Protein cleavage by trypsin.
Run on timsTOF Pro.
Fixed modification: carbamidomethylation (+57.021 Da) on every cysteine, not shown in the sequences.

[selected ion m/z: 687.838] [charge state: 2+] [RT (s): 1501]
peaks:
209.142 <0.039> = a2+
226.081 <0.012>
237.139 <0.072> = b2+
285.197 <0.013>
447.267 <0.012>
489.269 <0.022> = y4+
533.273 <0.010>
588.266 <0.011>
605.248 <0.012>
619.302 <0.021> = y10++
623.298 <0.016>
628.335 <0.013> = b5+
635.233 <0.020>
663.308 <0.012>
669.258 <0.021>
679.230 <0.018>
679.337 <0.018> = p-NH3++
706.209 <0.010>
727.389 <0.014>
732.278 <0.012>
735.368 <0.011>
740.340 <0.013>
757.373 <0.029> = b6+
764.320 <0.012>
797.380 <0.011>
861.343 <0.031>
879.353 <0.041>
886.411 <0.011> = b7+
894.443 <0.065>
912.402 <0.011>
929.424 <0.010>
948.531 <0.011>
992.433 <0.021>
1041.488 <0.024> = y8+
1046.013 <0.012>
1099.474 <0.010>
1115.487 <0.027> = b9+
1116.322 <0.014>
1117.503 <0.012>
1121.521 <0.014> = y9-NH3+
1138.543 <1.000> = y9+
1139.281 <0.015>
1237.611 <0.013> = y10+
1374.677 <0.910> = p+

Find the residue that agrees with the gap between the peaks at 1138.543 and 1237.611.
The gap amounts to 99.068; the matching residue is valine (V) at residue mass 99.068.

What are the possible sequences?
HVPFFEENDLK
Est. probability: 99%
Competing matches: none found

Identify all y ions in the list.
y4, y8, y9 and y10.

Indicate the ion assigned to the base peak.
Assignment for m/z 1138.543: y9+, i.e. the last 9 residues (PFFEENDLK), charge 1+.